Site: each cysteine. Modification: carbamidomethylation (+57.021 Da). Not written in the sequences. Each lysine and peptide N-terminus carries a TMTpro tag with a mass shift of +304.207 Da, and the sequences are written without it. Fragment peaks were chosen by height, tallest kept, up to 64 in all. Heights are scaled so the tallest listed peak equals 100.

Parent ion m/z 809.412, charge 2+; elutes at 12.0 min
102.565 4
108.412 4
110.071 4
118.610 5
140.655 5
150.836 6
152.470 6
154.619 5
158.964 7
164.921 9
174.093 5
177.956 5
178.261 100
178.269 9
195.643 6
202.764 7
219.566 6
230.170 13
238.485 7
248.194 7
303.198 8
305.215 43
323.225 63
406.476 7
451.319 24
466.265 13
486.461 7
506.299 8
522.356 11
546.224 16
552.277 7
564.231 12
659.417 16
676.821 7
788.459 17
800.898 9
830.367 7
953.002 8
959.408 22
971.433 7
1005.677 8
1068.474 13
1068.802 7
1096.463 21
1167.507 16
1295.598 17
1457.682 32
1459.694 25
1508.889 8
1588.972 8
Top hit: CSYDEHAK
Estimated confidence: 0.99
Could also be: nothing close
Modifications: only the fixed ones; Share of listed intensity explained: 30%; Bonds covered: 5 of 7; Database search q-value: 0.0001; Protein: Albumin (Alb, P07724); Taxon: Mus musculus; Measured neutral mass: 1616.809 Da
Fragment ions:
  305.215 tag ion
  451.319 y1+
  959.408 b5+
  1096.463 b6+
  788.459 y4+
  1167.507 b7+
  659.417 y3+
  1068.474 a6+
  522.356 y2+
  800.898 precursor-NH3++
  830.367 b4+
  552.277 b2+
  110.071 Imm-H

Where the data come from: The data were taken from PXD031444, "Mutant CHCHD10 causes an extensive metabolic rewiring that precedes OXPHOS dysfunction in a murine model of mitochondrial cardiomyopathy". Organism of origin: Mus musculus. Conditions of this sample: material: heart. The digesting enzyme was trypsin. Fragment spectra were generated by HCD and measured on Orbitrap Fusion Lumos.